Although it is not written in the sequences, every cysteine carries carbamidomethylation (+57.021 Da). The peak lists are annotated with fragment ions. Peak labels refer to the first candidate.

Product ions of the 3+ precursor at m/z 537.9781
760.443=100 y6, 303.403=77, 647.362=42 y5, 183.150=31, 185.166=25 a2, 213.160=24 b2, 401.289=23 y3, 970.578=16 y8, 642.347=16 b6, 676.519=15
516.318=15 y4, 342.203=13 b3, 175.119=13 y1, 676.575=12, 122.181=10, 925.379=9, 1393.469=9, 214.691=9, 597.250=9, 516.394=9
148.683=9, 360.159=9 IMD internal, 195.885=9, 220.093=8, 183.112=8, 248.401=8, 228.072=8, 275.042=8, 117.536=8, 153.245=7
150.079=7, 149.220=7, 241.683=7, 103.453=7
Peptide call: IVEVSNPIIMDLLR
Estimated probability: 99%
Runners-up: -
PTMs: none | Molecular formula: C72H126N18O21S | Theoretical neutral mass: 1610.9066 Da | Mass error: +3.7 ppm | Species: Drosophila melanogaster | Observed mass: 1610.912 Da

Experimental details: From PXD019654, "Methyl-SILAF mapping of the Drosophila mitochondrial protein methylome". The sample was obtained from Drosophila melanogaster. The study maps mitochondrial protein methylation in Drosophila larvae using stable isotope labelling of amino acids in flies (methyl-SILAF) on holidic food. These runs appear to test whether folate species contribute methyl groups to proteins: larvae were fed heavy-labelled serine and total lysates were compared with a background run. The peptides come from proteins digested with trypsin. Dissociation method: HCD.